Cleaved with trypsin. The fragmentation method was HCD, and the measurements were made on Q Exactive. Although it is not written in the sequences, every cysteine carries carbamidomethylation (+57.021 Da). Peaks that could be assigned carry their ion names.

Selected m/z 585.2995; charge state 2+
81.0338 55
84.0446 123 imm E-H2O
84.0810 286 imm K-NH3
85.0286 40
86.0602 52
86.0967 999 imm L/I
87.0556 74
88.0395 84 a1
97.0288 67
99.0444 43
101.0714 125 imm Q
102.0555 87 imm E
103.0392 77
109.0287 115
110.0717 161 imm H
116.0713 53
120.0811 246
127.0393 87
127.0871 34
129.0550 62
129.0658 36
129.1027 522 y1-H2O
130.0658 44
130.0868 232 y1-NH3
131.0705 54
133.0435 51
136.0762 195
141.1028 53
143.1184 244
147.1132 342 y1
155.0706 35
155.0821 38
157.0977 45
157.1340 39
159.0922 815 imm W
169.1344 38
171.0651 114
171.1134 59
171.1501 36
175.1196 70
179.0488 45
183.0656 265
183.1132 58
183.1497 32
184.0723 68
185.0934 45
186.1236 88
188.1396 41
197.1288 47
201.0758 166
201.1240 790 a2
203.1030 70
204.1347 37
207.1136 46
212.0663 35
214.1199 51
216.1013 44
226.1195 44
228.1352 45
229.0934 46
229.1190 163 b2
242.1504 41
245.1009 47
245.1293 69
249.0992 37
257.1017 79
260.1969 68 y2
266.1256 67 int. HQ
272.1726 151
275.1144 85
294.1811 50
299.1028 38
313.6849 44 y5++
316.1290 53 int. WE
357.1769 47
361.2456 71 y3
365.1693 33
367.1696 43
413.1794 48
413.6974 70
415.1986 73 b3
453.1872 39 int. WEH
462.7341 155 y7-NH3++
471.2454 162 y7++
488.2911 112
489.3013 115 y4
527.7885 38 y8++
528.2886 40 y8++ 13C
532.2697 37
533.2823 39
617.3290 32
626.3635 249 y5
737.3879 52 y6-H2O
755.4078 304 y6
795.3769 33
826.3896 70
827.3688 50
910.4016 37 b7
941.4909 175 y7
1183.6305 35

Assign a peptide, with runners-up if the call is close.
DLWEHQTLK (confident, 99%)

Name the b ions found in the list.
b2, b3 and b7.

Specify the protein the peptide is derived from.
Alpha-galactosidase 1 (AGAL1, Q9FT97, Arabidopsis thaliana), residues 377 to 385.

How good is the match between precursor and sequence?
From the calculated m/z, 585.3011, an error of -2.8 ppm follows.